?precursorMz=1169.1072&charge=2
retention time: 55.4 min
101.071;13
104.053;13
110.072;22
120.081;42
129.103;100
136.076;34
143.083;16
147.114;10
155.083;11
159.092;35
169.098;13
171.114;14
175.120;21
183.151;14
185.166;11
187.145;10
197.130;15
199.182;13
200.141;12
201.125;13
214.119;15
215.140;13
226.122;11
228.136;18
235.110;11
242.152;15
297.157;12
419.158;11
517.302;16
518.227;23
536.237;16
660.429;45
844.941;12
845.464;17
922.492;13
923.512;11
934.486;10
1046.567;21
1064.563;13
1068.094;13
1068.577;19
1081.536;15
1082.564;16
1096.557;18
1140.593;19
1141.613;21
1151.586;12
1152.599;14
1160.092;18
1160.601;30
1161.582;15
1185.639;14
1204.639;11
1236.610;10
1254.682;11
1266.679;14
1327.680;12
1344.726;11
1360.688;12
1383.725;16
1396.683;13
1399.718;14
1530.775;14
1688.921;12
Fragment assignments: y1 (147.11) | y5 (517.30) | y12 (1344.73) | y15 (1688.92) | y15^2+ (844.94) | y19^2+ (1068.09) | b5 (536.24) | b11 (1236.61) | y1-18 (129.10) | b4-18 (419.16) | b5-18 (518.23) | prec-18^2+ (1160.09) | prec-17^2+ (1160.60) | Imm-F (120.08) | Imm-W (159.09)
Peptide call: SDFSVIGTWKDDIKIDAEAVK
Chance of being right: 90%
Competing matches: -
PTMs: none
Elemental formula: C105H165N25O35
Theoretical neutral mass: 2336.1900 Da
Precursor mass error: +4.2 ppm
Share of listed intensity explained: 32%
Backbone bonds with an ion: 7 of 20
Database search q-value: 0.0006
Source protein: Sulfite reductase, dissimilatory-type subunit alpha (dsvA, P45574)
Residues: 232-252

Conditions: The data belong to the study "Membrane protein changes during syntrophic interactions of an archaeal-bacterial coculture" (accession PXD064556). The study's record names Nitratidesulfovibrio vulgaris str. Hildenborough and Methanococcus maripaludis S2. Sample conditions: material: whole cells; medium: CCMA medium, anaerobic, 37 °C; time: stationary phase. Protease: trypsin. How were the spectra acquired? On Orbitrap Exploris 480, using HCD.